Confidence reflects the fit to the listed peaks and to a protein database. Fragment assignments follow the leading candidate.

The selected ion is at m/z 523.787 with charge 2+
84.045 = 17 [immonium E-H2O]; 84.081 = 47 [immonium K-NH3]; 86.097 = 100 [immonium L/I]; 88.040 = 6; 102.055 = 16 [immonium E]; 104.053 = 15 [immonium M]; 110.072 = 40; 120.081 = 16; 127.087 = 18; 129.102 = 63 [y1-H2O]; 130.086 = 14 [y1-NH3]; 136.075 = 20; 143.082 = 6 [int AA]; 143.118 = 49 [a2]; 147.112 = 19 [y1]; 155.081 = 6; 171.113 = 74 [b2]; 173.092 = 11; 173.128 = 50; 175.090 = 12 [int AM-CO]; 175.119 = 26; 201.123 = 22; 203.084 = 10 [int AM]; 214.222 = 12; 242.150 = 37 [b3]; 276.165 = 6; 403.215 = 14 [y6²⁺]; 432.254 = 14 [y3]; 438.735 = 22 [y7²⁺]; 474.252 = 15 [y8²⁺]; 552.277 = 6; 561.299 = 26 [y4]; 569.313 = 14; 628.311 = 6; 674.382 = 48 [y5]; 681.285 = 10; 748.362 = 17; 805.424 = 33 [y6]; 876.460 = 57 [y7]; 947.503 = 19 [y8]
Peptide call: VAAMLEERK (99%)
Modifications: none; Chemical formula: C44H79N13O14S; Protein's organism: Dreissena polymorpha; Order not fixed by the main ion series: E7-R8

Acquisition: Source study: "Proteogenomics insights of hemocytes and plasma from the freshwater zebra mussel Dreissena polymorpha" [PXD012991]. The origin of the sample is Dreissena polymorpha. Digestion enzyme: trypsin. Spectrometer: Q Exactive.